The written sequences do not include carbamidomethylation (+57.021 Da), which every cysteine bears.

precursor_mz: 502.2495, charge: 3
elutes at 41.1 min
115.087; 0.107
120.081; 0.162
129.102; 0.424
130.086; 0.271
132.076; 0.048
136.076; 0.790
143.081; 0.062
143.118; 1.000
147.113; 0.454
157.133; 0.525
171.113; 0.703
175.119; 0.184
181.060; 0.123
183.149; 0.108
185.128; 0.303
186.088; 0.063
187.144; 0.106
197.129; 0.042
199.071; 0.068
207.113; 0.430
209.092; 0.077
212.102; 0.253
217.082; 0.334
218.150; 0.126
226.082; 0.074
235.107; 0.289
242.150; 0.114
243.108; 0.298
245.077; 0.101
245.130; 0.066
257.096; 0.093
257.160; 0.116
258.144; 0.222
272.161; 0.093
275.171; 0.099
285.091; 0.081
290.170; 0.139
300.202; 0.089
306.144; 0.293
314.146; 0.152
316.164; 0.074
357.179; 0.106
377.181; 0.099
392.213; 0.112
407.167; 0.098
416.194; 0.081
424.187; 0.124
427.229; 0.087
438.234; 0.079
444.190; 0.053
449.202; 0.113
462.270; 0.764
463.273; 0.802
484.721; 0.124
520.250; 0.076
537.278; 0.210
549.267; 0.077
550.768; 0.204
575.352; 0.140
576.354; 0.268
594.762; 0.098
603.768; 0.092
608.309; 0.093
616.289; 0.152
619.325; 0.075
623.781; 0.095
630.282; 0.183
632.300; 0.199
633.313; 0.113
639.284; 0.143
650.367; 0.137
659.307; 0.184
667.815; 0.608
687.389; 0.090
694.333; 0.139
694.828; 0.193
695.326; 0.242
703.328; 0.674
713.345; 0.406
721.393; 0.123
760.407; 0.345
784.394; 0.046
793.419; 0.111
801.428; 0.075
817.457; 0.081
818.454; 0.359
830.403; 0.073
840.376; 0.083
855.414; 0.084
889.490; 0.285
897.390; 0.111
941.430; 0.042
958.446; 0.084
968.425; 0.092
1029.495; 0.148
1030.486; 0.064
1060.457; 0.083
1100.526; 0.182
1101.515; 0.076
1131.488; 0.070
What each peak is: y1-H2O = 129.102, y1-NH3 = 130.086, Y immonium = 136.076, a2 = 143.118, y1 = 147.113, b2 = 171.113, b3 = 242.150, y2-H2O = 257.160, y2-NH3 = 258.144, y2 = 275.171, int AAY = 306.144, int AAYA = 377.181, y3 = 438.234, y4-NH3 = 549.267, y9++ = 550.768, y10-NH3++ = 623.781, y10++ = 632.300, y11-NH3++ = 659.307, y11++ = 667.815, y12-H2O++ = 694.333, y12-NH3++ = 694.828, y12-NH3++ 13C = 695.326, y12++ = 703.328, y6 = 830.403, y7-NH3 = 941.430, y7 = 958.446, y8 = 1029.495, y9 = 1100.526
Top hit: VAAYAAQLEQYQK with a sodium ion in place of a proton (+21.982 Da) (unlocalised) - 90%
Protein's organism: Mus musculus

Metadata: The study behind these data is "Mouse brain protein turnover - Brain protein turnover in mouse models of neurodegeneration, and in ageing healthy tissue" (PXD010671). The sample was prepared from Mus musculus. Recorded for this sample: medium: heavy lysine (13C6-lysine) diet. Proteins were subjected to digestion with trypsin. Spectra were recorded on Q Exactive using HCD fragmentation.